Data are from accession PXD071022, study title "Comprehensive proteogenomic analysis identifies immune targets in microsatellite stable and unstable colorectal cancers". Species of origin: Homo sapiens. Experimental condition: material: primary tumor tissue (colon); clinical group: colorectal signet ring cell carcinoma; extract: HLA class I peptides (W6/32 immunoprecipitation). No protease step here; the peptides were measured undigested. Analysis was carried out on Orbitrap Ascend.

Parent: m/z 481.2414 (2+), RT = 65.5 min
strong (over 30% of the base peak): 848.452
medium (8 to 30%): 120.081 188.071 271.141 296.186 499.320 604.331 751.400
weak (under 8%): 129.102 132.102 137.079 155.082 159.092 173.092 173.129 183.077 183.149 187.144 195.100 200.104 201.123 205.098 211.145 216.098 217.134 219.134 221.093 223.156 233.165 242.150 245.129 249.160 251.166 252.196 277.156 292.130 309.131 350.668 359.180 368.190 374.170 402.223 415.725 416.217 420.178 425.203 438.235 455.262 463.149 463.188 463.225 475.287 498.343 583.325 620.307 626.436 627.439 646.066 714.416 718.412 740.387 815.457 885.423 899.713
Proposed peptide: AQAALQSSW [90%]
Chemical formula: C42H64N12O14
Calculated mass: 960.4665 Da
Mass error: +1.8 ppm
Explained intensity: 11%
Cleavages seen: 7 of 8
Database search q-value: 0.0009
Precursor neutral mass: 960.468 Da
Fragment assignments: 205.098 [y1] | 292.130 [y2] | 620.307 [y5] | 200.104 [b2] | 271.141 [b3] | 455.262 [b5] | 583.325 [b6] | 183.077 [b2-NH3] | 438.235 [b5-NH3] | 159.092 [imm W]